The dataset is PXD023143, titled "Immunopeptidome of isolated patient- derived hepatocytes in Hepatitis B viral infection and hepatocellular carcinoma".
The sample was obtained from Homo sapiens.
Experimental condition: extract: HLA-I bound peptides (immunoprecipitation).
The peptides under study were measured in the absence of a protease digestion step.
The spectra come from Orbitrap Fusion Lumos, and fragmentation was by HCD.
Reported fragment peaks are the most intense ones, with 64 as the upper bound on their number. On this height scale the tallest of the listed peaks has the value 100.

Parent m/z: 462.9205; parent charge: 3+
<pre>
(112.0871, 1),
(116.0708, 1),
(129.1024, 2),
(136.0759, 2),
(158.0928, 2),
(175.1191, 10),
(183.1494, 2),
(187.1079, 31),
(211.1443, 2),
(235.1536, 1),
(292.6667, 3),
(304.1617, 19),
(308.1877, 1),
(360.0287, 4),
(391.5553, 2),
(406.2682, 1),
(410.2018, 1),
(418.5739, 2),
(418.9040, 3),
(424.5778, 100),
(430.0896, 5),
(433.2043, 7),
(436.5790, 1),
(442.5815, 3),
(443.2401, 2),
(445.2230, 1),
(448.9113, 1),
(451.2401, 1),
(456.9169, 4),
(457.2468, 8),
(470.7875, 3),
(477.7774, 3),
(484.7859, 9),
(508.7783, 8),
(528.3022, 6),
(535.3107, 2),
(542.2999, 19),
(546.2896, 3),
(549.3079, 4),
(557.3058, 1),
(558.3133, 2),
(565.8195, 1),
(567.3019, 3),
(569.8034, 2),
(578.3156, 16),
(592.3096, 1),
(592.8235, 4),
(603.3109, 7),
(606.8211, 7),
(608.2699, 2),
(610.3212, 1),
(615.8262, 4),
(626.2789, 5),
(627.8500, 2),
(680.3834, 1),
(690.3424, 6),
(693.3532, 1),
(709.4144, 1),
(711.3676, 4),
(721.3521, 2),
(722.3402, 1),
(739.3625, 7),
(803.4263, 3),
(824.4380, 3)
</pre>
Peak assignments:
175.1191 → y1 +R
304.1617 → y2 +E
433.2043 → y3 +E
546.2896 → y4 +I
603.3109 → y5 +G
690.3424 → y6 +S
803.4263 → y7 +L
508.7783 → y9^2 +GR
391.5553 → y10^3 +R
424.5778 → y11^3 +V
292.6667 → b5^2
477.7774 → b9^2
542.2999 → b10^2 +E
606.8211 → b11^2 +E
158.0928 → y1-17
578.3156 → y10-17^2
627.8500 → y11-17^2
567.3019 → b5-17
680.3834 → b6-17
824.4380 → b8-17
187.1079 → a2
456.9169 → p-18^3
457.2468 → p-17^3
112.0871 → imm(R-17)
Match: DVRGRLSGIEER
Conf.: very strong, 99%
Modifications: none
Calculated monoisotopic mass: 1385.7375 Da
Precursor error: +1.5 ppm
Intensity explained: 73%
Backbone bonds with an ion: 10 of 11
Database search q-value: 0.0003
Source protein: Spectrin beta chain, non-erythrocytic 1 (SPTBN1, Q01082)
Taxon: Homo sapiens
Residues whose order the peaks leave open: G4-R5